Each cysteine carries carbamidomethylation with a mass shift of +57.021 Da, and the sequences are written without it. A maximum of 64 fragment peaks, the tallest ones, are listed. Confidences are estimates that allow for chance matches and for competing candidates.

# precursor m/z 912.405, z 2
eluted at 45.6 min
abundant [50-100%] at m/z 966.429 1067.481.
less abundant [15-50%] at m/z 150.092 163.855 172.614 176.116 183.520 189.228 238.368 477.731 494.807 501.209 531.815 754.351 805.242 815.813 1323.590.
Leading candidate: AGDAWQQTPDFAETMR
Probability correct: 90%
Competing matches: -
Modified residues: none; Chemical formula: C78H114N22O27S; Matched intensity: 45%; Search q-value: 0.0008; Neutral mass: 1822.795 Da; Residues the ladder does not order: A1-W5, P9-D10, F11-R16
Peaks accounted for:
966.429 → y8
1067.481 → y9
754.351 → y6
1323.590 → y11
501.209 → b5

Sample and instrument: Material from Mycolicibacterium smegmatis was analysed. Experimental condition: material: cells; genotype: wild type (untagged); time: stationary phase (24 h); medium: Middlebrook 7H9 with 0.2% glycerol and 0.05% Tween 80; extract: anti-FLAG immunoprecipitation eluate. The protease here was trypsin. The measurements used Orbitrap Fusion Lumos as the mass spectrometer and HCD for fragmentation.